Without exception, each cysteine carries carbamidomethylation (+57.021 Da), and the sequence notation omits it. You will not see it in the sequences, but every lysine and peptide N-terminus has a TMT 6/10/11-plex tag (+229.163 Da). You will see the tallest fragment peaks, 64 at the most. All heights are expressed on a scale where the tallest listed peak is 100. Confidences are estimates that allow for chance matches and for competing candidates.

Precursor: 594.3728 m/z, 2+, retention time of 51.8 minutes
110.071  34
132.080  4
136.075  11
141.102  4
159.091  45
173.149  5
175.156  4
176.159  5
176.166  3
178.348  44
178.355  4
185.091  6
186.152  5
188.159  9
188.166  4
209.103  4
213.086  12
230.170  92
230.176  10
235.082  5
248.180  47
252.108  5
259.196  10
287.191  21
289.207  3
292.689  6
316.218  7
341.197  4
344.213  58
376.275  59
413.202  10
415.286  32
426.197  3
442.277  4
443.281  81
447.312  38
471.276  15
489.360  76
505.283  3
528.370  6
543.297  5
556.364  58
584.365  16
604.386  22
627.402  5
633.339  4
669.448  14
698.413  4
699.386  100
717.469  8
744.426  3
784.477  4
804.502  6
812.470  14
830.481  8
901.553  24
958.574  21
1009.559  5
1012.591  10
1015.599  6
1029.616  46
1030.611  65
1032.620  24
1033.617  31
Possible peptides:
#1 GPSLDIK: confident, 99%
PTMs: only the fixed ones; Theoretical neutral mass: 1186.7327 Da; Intensity explained: 48%; Backbone bonds with an ion: 6 of 6; Species: Mus musculus
Marked peaks:
110.071  34 ?
132.080  4 ?
136.075  11 ?
141.102  4 ?
159.091  45 ?
173.149  5 ?
175.156  4 ?
176.159  5 ?
176.166  3 ?
178.348  44 ?
178.355  4 ?
185.091  6 ?
186.152  5 ?
188.159  9 ?
188.166  4 ?
209.103  4 ?
213.086  12 ?
230.170  92 whole tag
230.176  10 ?
235.082  5 ?
248.180  47 ?
252.108  5 ?
259.196  10 a_1
287.191  21 b_1
289.207  3 ?
292.689  6 ?
316.218  7 ?
341.197  4 ?
344.213  58 ?
376.275  59 y_1
413.202  10 internal-PSLD
415.286  32 ?
426.197  3 ?
442.277  4 y_6-H2O++
443.281  81 a_3
447.312  38 ?
471.276  15 b_3
489.360  76 y_2
505.283  3 ?
528.370  6 ?
543.297  5 ?
556.364  58 a_4
584.365  16 b_4
604.386  22 y_3
627.402  5 ?
633.339  4 ?
669.448  14 ?
698.413  4 ?
699.386  100 b_5
717.469  8 y_4
744.426  3 ?
784.477  4 a_6
804.502  6 y_5
812.470  14 b_6
830.481  8 ?
901.553  24 y_6
958.574  21 ?
1009.559  5 ?
1012.591  10 ?
1015.599  6 ?
1029.616  46 ?
1030.611  65 ?
1032.620  24 ?
1033.617  31 ?

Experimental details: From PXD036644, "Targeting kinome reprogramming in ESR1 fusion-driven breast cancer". Organisms in this study: Homo sapiens and Mus musculus. Sample conditions: material: patient-derived xenograft tumor; clinical group: ER-positive breast cancer; fraction: 04. Protein cleavage by trypsin. Acquired on LTQ Orbitrap with HCD.